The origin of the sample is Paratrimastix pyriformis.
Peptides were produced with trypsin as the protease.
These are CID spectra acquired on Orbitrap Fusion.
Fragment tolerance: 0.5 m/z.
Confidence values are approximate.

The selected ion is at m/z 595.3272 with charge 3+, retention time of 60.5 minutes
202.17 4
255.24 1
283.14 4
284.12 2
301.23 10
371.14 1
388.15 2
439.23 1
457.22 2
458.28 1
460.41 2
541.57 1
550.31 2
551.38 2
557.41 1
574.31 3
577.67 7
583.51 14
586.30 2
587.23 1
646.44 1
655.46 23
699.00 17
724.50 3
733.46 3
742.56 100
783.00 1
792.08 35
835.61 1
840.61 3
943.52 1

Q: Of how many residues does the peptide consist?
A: A total of 17 residues.

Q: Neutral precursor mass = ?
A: Multiplying (m/z − 1.00728) by 3 gives a neutral mass of 1782.960 Da.

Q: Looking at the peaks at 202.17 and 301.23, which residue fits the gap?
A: Subtraction gives 99.06, which matches the residue mass of valine (V) (99.07).

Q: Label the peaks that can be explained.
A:
| m/z | ion |
|---|---|
| 943.52 | y9 |
| 699.00 | y13^2 |
| 742.56 | y14^2 +S |
| 792.08 | y15^2 +V |
| 202.17 | b2 +NS |
| 301.23 | b3 +V |
| 733.46 | y14-H2O^2 |
| 283.14 | b3-H2O |
| 457.22 | b5-H2O |

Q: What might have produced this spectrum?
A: NSVSSPIRPTEGTIVAR
Est. probability: 99%

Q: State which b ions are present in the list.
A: b2 and b3.